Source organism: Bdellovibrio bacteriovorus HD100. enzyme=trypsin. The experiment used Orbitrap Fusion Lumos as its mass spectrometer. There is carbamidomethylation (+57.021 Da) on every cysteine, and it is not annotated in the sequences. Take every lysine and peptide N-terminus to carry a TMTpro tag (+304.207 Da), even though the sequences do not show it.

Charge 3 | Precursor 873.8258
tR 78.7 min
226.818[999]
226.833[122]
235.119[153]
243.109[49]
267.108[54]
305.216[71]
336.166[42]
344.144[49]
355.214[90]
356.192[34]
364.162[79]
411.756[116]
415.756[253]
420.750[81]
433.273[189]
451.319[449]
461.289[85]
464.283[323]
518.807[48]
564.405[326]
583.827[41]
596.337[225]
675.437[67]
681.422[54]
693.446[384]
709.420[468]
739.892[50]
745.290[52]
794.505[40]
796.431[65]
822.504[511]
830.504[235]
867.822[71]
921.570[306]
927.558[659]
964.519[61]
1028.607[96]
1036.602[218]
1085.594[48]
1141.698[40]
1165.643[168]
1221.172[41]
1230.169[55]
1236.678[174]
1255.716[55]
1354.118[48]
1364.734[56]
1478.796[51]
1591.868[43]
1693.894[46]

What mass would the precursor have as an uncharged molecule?
Take the m/z, subtract 1.00728, multiply what remains by 3, and you get 2618.456 Da.

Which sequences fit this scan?
QYLIVDEAQNLTPHEIK - confident, 99%

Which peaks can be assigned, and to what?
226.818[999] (unassigned)
226.833[122] (unassigned)
235.119[153] (int(PH))
243.109[49] (int(QN))
267.108[54] (int(HE))
305.216[71] (intact tag)
336.166[42] (int(TPH))
344.144[49] (int(VDE))
355.214[90] (unassigned)
356.192[34] (int(QNL))
364.162[79] (int(PHE))
411.756[116] (unassigned)
415.756[253] (y4 2+)
420.750[81] (unassigned)
433.273[189] (b1)
451.319[449] (y1)
461.289[85] (unassigned)
464.283[323] (y5 2+)
518.807[48] (unassigned)
564.405[326] (y2)
583.827[41] (unassigned)
596.337[225] (b2)
675.437[67] (y3-H2O)
681.422[54] (a3)
693.446[384] (y3)
709.420[468] (b3)
739.892[50] (unassigned)
745.290[52] (unassigned)
794.505[40] (a4)
796.431[65] (unassigned)
822.504[511] (b4)
830.504[235] (y4)
867.822[71] (precursor-H2O 3+)
921.570[306] (b5)
927.558[659] (y5)
964.519[61] (unassigned)
1028.607[96] (y6)
1036.602[218] (b6)
1085.594[48] (y16-NH3 2+)
1141.698[40] (y7)
1165.643[168] (b7)
1221.172[41] (unassigned)
1230.169[55] (unassigned)
1236.678[174] (b8)
1255.716[55] (unassigned)
1354.118[48] (unassigned)
1364.734[56] (b9)
1478.796[51] (unassigned)
1591.868[43] (b11)
1693.894[46] (unassigned)

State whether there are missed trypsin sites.
Count: 0.

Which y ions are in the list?
y1, y2, y3, y4, y5, y6 and y7.